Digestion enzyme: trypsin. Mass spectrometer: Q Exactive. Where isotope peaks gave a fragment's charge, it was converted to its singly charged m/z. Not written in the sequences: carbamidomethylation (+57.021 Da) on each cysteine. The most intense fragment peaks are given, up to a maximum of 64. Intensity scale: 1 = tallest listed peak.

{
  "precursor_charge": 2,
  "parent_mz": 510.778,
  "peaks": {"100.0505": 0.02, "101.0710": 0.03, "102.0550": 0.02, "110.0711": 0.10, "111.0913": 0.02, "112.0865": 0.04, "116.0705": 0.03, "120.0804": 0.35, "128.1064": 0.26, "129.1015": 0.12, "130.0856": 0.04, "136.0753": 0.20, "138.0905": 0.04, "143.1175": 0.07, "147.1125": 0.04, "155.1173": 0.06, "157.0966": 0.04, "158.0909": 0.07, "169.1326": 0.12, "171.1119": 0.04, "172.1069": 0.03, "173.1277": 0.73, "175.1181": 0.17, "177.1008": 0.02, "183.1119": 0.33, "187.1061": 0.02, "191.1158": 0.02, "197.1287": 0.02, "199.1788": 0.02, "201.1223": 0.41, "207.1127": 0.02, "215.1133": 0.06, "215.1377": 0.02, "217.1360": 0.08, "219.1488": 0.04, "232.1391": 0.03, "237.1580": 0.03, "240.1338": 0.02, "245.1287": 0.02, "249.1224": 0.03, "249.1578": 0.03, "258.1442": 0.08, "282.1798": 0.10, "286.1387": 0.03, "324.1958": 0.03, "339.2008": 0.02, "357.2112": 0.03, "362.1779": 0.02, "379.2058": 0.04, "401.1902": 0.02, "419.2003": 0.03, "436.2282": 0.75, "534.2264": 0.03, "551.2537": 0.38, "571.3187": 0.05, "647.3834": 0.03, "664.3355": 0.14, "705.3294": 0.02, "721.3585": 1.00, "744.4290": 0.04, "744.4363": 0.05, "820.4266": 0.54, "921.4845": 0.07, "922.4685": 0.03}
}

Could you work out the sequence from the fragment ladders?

Charge 2+ and m/z 510.778 put the neutral mass of the precursor at 1019.541 Da.

The y series is read from the C-terminus and starts from water plus a proton (19.018):
y1 175.1181: +156.1003 = R
y2 232.1391: +57.0210 = G
y3 379.2058: +147.0667 = F
y4 436.2282: +57.0224 = G
y5 551.2537: +115.0255 = a mass that would fit D
y6 664.3355: +113.0818 = L/I
y7 721.3585: +57.0230 = G
y8 820.4266: +99.0681 = V
Subtract the last y ion from the whole peptide (MH+): 200.12 = maybe L/I + S, or T + V; order not shown

b fragments, read from the N-terminus, starting with one proton (1.007):
b2 201.1223: +200.1150 = maybe L/I + S, or T + V; order not shown
b? 357.2112: +156.0889 = maybe R, or G + V; order not shown

These singly charged ions give only part of the sequence: <gap 200.1150>VGL<gap 115.0255>GFGR. Each L may be isoleucine.

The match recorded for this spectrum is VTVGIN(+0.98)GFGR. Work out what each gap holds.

200.1150: VT, 200.116 by calculation
115.0255: N(+0.98), 115.027 by calculation
The peptide's calculated mass is 1019.540 Da.

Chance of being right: 0.99
Explained peaks: 112.0865 -> immonium R-NH3; 120.0804 -> immonium F; 129.1015 -> VG-CO internal; 143.1175 -> GI-CO internal; 157.0966 -> VG internal; 158.0909 -> y1-NH3; 171.1119 -> GI internal; 173.1277 -> a2; 175.1181 -> y1; 183.1119 -> b2-H2O; 201.1223 -> b2; 215.1133 -> y2-NH3; 232.1391 -> y2; 240.1338 -> TVG-H2O internal; 258.1442 -> TVG internal; 282.1798 -> b3-H2O; 286.1387 -> GIN(+0.98) internal; 339.2008 -> b4-H2O; 357.2112 -> b4; 362.1779 -> y3-NH3; 379.2058 -> y3; 419.2003 -> y4-NH3; 436.2282 -> y4; 534.2264 -> y5-NH3; 551.2537 -> y5; 664.3355 -> y6; 721.3585 -> y7; 820.4266 -> y8